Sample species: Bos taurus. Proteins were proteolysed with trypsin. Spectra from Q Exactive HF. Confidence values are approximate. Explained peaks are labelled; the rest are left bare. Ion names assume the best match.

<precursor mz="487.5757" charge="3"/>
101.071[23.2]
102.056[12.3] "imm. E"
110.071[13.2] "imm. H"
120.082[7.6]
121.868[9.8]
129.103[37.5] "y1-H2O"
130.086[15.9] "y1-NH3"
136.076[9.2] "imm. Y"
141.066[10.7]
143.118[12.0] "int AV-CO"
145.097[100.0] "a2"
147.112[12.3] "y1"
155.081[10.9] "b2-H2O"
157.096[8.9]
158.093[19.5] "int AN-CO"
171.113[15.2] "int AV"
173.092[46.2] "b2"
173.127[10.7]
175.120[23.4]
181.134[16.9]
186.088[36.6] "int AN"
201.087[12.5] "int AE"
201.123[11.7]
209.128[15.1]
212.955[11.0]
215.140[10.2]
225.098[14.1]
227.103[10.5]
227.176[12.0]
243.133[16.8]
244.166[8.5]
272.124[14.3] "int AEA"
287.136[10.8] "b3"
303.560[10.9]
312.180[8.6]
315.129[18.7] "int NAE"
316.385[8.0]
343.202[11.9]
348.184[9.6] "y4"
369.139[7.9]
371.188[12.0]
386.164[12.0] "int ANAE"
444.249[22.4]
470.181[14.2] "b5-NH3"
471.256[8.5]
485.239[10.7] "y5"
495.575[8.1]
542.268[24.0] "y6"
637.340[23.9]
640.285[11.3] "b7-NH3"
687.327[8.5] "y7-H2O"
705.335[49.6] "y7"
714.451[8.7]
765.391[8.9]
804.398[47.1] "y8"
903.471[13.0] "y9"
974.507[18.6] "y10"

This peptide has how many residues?
15 residues in total.

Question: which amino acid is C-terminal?
Lysine, symbol K.

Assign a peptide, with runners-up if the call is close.
#1 TANAEAVVYGHGSGK | 0.99

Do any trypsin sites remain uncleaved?
No missed sites.